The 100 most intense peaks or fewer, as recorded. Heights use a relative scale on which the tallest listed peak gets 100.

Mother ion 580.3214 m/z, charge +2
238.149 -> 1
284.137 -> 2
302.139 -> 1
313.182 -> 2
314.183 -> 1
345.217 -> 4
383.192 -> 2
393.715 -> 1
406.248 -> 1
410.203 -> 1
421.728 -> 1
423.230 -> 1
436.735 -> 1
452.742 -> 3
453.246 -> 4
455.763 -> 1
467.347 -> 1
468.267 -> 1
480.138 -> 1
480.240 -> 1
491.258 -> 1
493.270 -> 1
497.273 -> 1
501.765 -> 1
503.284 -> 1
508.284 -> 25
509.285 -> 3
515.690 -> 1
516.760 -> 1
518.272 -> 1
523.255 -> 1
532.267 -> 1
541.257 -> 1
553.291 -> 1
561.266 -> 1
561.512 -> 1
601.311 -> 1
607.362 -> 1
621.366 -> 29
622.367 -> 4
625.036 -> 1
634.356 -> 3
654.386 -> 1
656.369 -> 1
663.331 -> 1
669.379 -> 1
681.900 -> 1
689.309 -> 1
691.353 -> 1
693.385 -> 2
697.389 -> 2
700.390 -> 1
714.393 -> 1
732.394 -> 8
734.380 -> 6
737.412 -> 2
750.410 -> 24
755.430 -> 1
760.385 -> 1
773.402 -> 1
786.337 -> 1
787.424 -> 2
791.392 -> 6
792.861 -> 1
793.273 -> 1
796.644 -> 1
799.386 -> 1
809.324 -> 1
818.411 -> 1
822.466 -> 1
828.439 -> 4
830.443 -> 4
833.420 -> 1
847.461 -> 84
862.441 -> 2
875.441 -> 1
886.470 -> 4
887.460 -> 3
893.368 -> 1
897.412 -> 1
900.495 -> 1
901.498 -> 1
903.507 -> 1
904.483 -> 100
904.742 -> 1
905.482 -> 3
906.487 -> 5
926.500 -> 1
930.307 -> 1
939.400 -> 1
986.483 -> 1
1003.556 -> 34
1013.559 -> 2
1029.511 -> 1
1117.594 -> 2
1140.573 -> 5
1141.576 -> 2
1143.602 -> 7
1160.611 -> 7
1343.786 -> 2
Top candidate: GVVGPELYGRL
How sure: very high, 99%
Close rivals: none found
Chemical formula: C53H86N14O15
Monoisotopic mass: 1158.6397 Da
Precursor mass error: -9.9 ppm
Bond coverage: 7 of 10
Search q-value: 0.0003
Protein match: Epiplakin (EPPK1, P58107)
Order not fixed by the main ion series: G1-V2, G9-L11
Fragment annotation:
904.483  y8
847.461  y7
1003.556  y9
621.366  y5
508.284  y4
750.410  y6
732.394  y6-18
345.217  y3
830.443  y7-17
622.367  y5+i
886.470  y8-18
452.742  y8(2+)
887.460  y8-17
509.285  y4+i
905.482  y8+i
634.356  b7-18
383.192  VGPE internal
313.182  b4
491.258  y4-17
493.270  y9-18(2+)
314.183  b4+i
238.149  b3-18

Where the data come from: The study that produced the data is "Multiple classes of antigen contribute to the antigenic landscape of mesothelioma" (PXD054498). Organism of origin: Homo sapiens. Pleural effusion cells lysed; HLA class I complexes immunoprecipitated with W6/32 on Protein A resin, eluted with 10% acetic acid, filtered through a 5 kDa cutoff; Evosep One Whisper 20 SPD, timsTOF Pro 2 DDA with iRT peptides. Note that the peptides were measured with no protease digestion. Mass spectrometer used: Bruker Daltonics timsTOF series.